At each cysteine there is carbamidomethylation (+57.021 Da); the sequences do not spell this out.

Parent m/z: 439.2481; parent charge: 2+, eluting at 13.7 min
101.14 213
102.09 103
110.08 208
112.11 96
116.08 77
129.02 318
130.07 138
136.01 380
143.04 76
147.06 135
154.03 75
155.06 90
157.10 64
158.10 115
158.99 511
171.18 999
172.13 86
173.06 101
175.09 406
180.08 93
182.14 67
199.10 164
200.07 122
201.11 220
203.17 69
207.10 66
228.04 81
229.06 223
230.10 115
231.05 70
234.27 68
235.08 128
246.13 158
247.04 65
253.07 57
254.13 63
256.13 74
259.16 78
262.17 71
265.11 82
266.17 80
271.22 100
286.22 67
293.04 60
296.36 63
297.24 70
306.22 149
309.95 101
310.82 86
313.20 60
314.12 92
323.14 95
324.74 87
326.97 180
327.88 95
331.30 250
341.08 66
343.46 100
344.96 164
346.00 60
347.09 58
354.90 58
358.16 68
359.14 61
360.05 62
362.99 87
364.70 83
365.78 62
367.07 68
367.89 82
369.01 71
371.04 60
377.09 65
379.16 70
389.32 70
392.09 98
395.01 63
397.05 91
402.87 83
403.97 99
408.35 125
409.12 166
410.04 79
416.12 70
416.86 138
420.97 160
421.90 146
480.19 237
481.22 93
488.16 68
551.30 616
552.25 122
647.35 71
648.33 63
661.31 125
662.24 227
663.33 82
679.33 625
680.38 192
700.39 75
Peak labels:
175.09 y1
246.13 y2
409.12 y3
480.19 y4
551.30 y5
679.33 y6
199.10 b2
157.10 y1-H2O
158.10 y1-NH3
229.06 y2-NH3
171.18 a2
136.01 immonium Y
481.22 y4 M+1
552.25 y5 M+1
680.38 y6 M+1
Peptide: VVQAAYAR
Assignment confidence: confident, 99%
PTMs: none; Calculated mass: 876.4818 Da; Intensity explained: 34%; Cleavages seen: 6 of 7; From protein: Matrix metalloproteinase-25 (MMP25, Q9NPA2); Position in protein: 369-376; Measured neutral mass: 876.482 Da

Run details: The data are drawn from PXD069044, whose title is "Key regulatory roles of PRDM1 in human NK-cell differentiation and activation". Sample organism: Homo sapiens. Peptides were produced with trypsin as the protease. Fragment spectra were generated by HCD and measured on Orbitrap Fusion Lumos. The fragment scans are low resolution (about ±0.5 m/z).